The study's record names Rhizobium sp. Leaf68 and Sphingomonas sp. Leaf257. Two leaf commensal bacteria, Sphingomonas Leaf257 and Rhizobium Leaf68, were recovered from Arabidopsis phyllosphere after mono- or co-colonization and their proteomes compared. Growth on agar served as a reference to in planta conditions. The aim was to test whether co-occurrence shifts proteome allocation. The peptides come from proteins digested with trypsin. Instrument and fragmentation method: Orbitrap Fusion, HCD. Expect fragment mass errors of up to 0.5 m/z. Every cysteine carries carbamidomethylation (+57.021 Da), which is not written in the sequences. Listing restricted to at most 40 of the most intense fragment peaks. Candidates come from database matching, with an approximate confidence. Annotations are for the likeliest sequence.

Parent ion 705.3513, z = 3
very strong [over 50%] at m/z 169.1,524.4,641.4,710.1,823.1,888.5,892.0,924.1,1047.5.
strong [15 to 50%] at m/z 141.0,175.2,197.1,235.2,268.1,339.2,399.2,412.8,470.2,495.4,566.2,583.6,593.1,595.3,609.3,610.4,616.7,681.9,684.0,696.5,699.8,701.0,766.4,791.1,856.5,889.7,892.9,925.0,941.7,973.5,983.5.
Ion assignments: 141.0 [a2] | 169.1 [b2] | 175.2 [y1] | 268.1 [b3] | 339.2 [b4] | 470.2 [b5] | 524.4 [y10²⁺] | 593.1 [y11²⁺] | 609.3 [b18³⁺] | 616.7 [y17³⁺] | 641.4 [y12²⁺] | 681.9 [y19³⁺] | 696.5 [b7] | 710.1 [y13²⁺] | 766.4 [y14²⁺] | 823.1 [y15²⁺] | 856.5 [b17²⁺] | 888.5 [y16²⁺] | 924.1 [y17²⁺] | 973.5 [y18²⁺] | 1047.5 [y10]
Candidate: APVAMILHPHPNAGGTM(ox)NNR
P(correct): 0.99
Mods: oxidation on M17 | Elemental formula: C89H144N30O26S2 | Bond coverage: 13 of 19 | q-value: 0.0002 | Neutral mass: 2113.032 Da